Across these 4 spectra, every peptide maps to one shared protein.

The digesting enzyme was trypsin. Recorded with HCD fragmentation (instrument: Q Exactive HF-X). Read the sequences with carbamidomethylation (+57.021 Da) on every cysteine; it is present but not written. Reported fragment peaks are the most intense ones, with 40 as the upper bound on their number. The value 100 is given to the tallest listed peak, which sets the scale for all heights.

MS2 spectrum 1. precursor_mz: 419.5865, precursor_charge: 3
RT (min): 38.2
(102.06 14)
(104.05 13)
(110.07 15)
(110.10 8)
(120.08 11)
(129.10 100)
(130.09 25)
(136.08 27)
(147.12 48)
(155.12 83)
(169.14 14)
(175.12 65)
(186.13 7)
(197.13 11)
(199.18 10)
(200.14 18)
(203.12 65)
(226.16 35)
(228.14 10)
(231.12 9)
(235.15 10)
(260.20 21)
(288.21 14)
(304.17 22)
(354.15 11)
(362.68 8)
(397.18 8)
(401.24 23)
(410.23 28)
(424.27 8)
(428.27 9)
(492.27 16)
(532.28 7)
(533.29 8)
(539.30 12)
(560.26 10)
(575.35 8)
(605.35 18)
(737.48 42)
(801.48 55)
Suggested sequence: VMPKPVIAM[Oxidation]VR 99%
Marked peaks: {"y1": 175.12, "a2": 203.12, "y7": 801.48, "y7-64": 737.48, "y7^2": 401.24, "y5": 605.35, "y4": 492.27, "imm M": 104.05, "y4-64": 428.27, "b2": 231.12}

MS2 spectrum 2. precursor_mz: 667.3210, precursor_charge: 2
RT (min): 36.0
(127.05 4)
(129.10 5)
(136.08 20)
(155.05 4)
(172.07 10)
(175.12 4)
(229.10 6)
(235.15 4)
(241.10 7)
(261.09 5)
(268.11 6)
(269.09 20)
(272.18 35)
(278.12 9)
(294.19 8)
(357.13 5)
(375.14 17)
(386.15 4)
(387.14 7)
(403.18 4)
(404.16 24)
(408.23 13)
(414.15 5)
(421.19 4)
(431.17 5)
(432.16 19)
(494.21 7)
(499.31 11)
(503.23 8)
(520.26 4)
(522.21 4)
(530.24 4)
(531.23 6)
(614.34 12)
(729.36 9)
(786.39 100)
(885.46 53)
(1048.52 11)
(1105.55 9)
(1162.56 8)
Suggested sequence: GNGGYVGDDNIPR 98%
Marked peaks: {"y7": 786.39, "y8": 885.46, "y2": 272.18, "imm Y": 136.08, "b4-17": 269.09, "b5-17": 432.16, "y5": 614.34, "y9": 1048.52, "y4": 499.31, "b2": 172.07, "y6": 729.36, "internal-GGY": 278.12, "y10": 1105.55, "y11": 1162.56, "b4-18": 268.11, "b6-17": 531.23, "b3": 229.10, "b5-18": 431.17, "b2-17": 155.05, "b6-18": 530.24, "y1": 175.12}

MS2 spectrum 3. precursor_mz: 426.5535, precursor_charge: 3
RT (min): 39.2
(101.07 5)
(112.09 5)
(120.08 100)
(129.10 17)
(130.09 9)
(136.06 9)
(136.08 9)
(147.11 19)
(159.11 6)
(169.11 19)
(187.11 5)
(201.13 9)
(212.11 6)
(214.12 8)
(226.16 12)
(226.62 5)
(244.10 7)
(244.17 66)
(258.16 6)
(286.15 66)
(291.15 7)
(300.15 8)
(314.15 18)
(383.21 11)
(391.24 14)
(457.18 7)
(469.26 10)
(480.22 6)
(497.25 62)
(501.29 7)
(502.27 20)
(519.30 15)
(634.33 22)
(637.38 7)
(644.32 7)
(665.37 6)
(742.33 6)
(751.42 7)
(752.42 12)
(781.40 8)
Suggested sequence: REPNFDQFPK 99%
Marked peaks: {"imm F": 120.08, "y2": 244.17, "b2": 286.15, "b4": 497.25, "y5": 634.33, "y4-17": 502.27, "y1": 147.11, "b5-17^2": 314.15, "y1-18": 129.10, "y4": 519.30, "y3": 391.24, "y2-18": 226.16, "b3": 383.21, "a4": 469.26, "y1-17": 130.09, "y6": 781.40, "y4-18": 501.29, "internal-DQ": 244.10, "b5": 644.32, "b6-17": 742.33, "internal-PN": 212.11, "b4-17": 480.22, "a2": 258.16, "imm Q": 101.07, "imm R-17": 112.09}

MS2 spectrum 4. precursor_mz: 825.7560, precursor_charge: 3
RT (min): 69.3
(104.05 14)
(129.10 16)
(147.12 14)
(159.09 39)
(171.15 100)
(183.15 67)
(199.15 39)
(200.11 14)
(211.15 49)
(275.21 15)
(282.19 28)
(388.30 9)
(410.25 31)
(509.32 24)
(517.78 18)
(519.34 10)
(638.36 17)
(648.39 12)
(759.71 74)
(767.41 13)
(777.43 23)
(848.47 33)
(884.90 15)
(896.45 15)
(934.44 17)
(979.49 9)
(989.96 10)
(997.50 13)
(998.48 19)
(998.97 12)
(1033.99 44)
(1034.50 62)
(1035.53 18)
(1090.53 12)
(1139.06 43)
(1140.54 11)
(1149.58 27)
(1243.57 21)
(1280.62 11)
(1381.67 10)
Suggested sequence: VVPLAQVEEETMDWAEEMLKK 99%
Marked peaks: {"a2": 171.15, "y19^3": 759.71, "internal-PL-28": 183.15, "internal-PL": 211.15, "y17^2": 1033.99, "y19^2": 1139.06, "imm W": 159.09, "b2": 199.15, "y7": 848.47, "internal-PLAQ": 410.25, "internal-PLA": 282.19, "y9": 1149.58, "internal-PLAQV": 509.32, "y6": 777.43, "y16^2": 998.48, "y8^2": 517.78, "internal-PLAQVE": 638.36, "y15^2": 934.44, "y1-18": 129.10, "y14^2": 884.90, "y2": 275.21, "imm M": 104.05, "internal-AQ": 200.11, "y1": 147.12, "y5": 648.39, "y18^2": 1090.53, "y10": 1280.62, "y16-17^2": 989.96, "y4": 519.34, "y11": 1381.67, "y3": 388.30}

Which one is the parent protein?
1,4-dihydroxy-2-naphthoyl-CoA synthase (menB, A0A1D2LP08, Brochothrix thermosphacta).

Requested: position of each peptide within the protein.
GNGGYVGDDNIPR (81-93), VMPKPVIAMVR (105-115), VVPLAQVEEETMDWAEEMLKK (192-212), REPNFDQFPK (262-271).

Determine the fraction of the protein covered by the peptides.
Covered residues: 55/273 (20%).